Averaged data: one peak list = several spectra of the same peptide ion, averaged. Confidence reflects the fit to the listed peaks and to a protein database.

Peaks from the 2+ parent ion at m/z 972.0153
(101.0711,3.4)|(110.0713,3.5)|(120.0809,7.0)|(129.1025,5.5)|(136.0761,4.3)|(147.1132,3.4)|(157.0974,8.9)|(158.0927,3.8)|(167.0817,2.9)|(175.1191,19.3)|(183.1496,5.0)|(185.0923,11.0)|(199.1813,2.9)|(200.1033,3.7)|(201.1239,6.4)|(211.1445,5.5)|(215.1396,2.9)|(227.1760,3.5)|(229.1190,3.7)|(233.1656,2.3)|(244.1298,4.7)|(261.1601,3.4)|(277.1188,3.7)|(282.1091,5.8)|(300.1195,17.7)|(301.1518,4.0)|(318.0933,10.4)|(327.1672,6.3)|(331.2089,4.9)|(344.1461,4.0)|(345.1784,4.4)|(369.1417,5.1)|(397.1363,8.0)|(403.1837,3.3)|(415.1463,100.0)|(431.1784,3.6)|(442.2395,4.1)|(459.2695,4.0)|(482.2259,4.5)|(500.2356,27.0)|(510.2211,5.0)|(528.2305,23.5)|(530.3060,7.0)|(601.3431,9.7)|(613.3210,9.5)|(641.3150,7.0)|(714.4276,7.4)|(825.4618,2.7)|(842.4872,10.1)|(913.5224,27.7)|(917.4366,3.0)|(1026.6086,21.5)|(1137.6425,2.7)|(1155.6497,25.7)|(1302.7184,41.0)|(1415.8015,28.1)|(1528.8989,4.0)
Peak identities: 175.1191 is y1 +R, 331.2089 is y3 +GV, 459.2695 is y4 +Q, 530.3060 is y5 +A, 601.3431 is y6 +A, 714.4276 is y7 +L, 842.4872 is y8 +Q, 913.5224 is y9 +A, 1026.6086 is y10 +I, 1155.6497 is y11 +E, 1302.7184 is y12 +F, 1415.8015 is y13 +L, 1528.8989 is y14 +I, 185.0923 is b2 +PS, 300.1195 is b3 +D, 415.1463 is b4 +D, 528.2305 is b5 +I, 641.3150 is b6 +L, 158.0927 is y1-NH3, 442.2395 is y4-NH3, 825.4618 is y8-NH3, 1137.6425 is y11-H2O, 167.0817 is b2-H2O, 282.1091 is b3-H2O, 397.1363 is b4-H2O, 510.2211 is b5-H2O, 157.0974 is a2, 500.2356 is a5, 613.3210 is a6, 199.1813 is internal IL-CO, 200.1033 is internal AQ, 201.1239 is internal DI-CO, 227.1760 is internal IL, 229.1190 is internal DI, 233.1656 is internal LF-CO, 261.1601 is internal LF, 277.1188 is internal FE, 318.0933 is internal SDD, 344.1461 is internal DDI, 431.1784 is internal SDDI, 101.0711 is immonium Q, 120.0809 is immonium F
Assignment: PSDDILFEIAQLAAQGVR
Match confidence: 0.99
Modified residues: none
Formula: C86H139N23O28
Monoisotopic mass: 1942.0160 Da
Species: Escherichia coli

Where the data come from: Source species: Escherichia coli. Peptide fragmentation: HCD.